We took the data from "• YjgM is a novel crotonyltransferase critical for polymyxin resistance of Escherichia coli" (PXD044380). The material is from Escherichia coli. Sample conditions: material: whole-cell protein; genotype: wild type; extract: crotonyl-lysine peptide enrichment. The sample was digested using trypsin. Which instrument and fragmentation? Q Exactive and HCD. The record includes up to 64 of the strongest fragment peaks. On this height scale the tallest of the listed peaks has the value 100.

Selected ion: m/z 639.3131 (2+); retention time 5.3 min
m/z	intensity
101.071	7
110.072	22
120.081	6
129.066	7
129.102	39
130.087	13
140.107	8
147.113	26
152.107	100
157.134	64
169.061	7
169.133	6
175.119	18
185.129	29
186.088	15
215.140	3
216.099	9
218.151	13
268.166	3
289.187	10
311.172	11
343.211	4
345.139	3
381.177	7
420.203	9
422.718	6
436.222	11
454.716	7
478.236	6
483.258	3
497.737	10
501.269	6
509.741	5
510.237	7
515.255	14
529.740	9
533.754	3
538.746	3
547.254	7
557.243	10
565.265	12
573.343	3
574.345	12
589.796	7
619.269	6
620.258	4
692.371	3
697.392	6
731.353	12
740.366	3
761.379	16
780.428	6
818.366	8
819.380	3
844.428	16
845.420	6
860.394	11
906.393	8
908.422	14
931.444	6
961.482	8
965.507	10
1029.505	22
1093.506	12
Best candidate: ALGQM(+15.99)K(+68.03)EM(+15.99)AAK (very high, 99%)
Modified residues: oxidation on M5, crotonylation on K6 and oxidation on M8 | Error: -3.0 ppm | Intensity explained: 45% | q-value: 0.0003 | Protein: Formate acetyltransferase 1 (pflB, P09373) | Position in protein: 230-240 | Species: Escherichia coli | Measured neutral mass: 1276.612 Da | Residues the ladder does not order: A1-L2, G3-Q4, M5-K6
Fragment matches: 157.134 [a(2)], 129.102 [y(1)-H2O], 185.129 [b(2)], 147.113 [y(1)], 1029.505 [y(9)-CH4SO], 844.428 [y(7)-CH4SO], 908.422 [y(7)], 515.255 [y(9)-CH4SO^2], 218.151 [y(2)], 130.087 [y(1)-NH3], 565.265 [y(5)], 1093.506 [y(9)], 436.222 [y(4)], 289.187 [y(3)], 101.071 [Q immonium], 547.254 [y(9)^2], 454.716 [y(7)^2], 501.269 [y(5)-CH4SO], 697.392 [y(6)-CH4SO], 422.718 [y(7)-CH4SO^2], 509.741 [y(8)-H2O^2], 538.746 [y(9)-NH3^2]